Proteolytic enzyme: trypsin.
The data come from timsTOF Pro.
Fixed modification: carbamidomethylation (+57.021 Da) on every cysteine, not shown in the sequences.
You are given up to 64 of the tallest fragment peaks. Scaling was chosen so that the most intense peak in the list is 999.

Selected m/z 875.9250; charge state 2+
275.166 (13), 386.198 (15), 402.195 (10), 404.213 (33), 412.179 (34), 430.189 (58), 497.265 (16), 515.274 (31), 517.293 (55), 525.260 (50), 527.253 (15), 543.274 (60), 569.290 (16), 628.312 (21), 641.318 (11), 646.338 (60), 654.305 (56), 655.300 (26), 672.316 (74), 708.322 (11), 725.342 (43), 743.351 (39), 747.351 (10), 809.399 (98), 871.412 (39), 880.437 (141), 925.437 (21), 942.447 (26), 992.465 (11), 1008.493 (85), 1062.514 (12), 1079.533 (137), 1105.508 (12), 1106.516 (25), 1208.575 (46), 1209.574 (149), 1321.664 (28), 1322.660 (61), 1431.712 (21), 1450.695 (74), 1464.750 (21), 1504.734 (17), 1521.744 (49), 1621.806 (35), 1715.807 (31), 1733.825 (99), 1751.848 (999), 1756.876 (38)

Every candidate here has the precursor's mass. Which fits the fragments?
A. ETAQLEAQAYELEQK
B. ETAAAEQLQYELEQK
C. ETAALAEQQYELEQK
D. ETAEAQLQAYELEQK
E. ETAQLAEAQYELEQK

Answer: A, ETAQLEAQAYELEQK. b and y ions matched to peaks: 18 for A, 8 for B, 8 for C, 12 for D and 14 for E.

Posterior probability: 99%
Fragment matches:
- y2, 275.17
- y3-H2O, 386.20
- a4, 402.20
- y3, 404.21
- b4-H2O, 412.18
- b4, 430.19
- y4, 517.29
- b5-H2O, 525.26
- b5, 543.27
- y5, 646.34
- b6-H2O, 654.31
- b6, 672.32
- b7-H2O, 725.34
- b7, 743.35
- y6, 809.40
- b8, 871.41
- y7, 880.44
- b9, 942.45
- y8, 1008.49
- y9-NH3, 1062.51
- y9, 1079.53
- b10, 1105.51
- y10, 1208.58
- y11, 1321.66
- y12-H2O, 1431.71
- y14, 1621.81